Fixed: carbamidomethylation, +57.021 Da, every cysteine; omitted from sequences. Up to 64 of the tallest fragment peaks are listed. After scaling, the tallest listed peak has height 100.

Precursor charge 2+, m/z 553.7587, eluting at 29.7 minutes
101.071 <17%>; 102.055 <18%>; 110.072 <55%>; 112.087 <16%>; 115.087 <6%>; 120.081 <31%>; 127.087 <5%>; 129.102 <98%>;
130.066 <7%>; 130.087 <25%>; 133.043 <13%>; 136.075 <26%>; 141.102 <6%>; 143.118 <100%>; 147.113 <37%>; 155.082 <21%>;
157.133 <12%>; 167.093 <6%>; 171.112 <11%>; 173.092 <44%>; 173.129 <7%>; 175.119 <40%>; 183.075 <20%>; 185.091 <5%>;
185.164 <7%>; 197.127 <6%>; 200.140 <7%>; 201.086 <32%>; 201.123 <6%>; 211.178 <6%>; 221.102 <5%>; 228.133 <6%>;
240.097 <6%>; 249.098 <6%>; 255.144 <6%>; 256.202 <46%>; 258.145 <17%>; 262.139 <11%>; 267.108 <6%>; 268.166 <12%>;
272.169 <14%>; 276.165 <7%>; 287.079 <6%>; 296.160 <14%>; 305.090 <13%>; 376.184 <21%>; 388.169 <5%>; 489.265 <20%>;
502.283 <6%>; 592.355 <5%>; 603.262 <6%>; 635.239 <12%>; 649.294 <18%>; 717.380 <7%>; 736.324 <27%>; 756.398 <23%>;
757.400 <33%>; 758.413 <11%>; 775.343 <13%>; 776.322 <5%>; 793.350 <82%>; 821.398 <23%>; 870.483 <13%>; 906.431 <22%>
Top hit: EALGSCLNN[Deamidated]K
Match confidence: confident, 98%
Not ruled out: none found
Formula: C44H75N13O18S | Precursor error: -4.1 ppm | Intensity explained: 46% | Bond coverage: 8 of 9 | Neutral mass: 1105.503 Da | Residues the ladder does not order: E1-A2
Annotated peaks:
102.055,a1+
129.102,y1-H2O+
130.087,y1-NH3+
133.043,imm(C(cam))
147.113,y1+
173.092,a2+
183.075,b2-H2O+
201.086,b2+
258.145,int LGS
262.139,y2+
287.079,int GSC-H2O
296.160,b3-H2O+
305.090,int GSC
376.184,y3+
388.169,y7-H2O++
489.265,y4+
649.294,y5+
736.324,y6+
775.343,y7-H2O+
776.322,y7-NH3+
793.350,y7+
906.431,y8+

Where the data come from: The sample under study is from Homo sapiens. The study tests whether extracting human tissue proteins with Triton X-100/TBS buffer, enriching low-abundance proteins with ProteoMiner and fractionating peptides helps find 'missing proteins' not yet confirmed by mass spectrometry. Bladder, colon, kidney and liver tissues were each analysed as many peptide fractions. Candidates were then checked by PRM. Sample conditions: material: liver tissue; method: LC-MS/MS, Q Exactive HF. Fragmentation was carried out by HCD.